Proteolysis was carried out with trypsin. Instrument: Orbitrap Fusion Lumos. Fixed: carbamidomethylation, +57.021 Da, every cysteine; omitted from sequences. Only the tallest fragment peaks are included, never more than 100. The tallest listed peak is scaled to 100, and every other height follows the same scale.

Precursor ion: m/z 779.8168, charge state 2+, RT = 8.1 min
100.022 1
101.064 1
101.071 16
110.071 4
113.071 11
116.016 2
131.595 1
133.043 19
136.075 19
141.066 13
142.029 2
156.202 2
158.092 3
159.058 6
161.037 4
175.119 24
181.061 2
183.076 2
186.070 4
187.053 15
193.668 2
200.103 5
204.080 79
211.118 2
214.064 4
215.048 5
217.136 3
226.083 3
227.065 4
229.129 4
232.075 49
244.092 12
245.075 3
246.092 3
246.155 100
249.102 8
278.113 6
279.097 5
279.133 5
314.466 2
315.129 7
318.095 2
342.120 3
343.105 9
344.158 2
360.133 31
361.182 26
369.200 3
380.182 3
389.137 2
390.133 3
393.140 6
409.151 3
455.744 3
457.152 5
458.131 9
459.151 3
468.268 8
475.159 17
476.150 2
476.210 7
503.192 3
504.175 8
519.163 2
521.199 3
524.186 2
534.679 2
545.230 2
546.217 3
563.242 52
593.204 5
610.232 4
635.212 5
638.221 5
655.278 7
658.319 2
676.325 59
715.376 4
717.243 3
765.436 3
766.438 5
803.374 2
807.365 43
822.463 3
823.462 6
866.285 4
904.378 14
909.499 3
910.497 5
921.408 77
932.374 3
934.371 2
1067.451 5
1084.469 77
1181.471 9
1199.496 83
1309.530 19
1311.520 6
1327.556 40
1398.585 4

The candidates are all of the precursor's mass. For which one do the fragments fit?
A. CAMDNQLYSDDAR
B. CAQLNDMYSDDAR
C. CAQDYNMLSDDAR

C, that is, CAQDYNMLSDDAR. Matched b and y ions by option: 8 for A, 10 for B and 16 for C.

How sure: confident
Explained peaks: 175.119 y1, 246.155 y2, 361.182 y3, 476.210 y4, 563.242 y5, 676.325 y6, 807.365 y7, 921.408 y8, 1084.469 y9, 1199.496 y10, 1327.556 y11, 1398.585 y12, 232.075 b2, 360.133 b3, 475.159 b4, 638.221 b5, 158.092 y1-17, 229.129 y2-17, 344.158 y3-17, 545.230 y5-18, 546.217 y5-17, 658.319 y6-18, 904.378 y8-17, 1067.451 y9-17, 655.278 y11-18^2, 214.064 b2-18, 342.120 b3-18, 343.105 b3-17, 457.152 b4-18, 458.131 b4-17, 866.285 b7-17, 133.043 a1, 204.080 a2, 200.103 internal AQ, 244.092 internal QD, 246.092 internal NM, 278.113 internal YN, 279.097 internal DY, 315.129 internal AQD, 318.095 internal SDD, 393.140 internal DYN, 409.151 internal YNM, 521.199 internal QDYN, 101.071 immonium Q, 136.075 immonium Y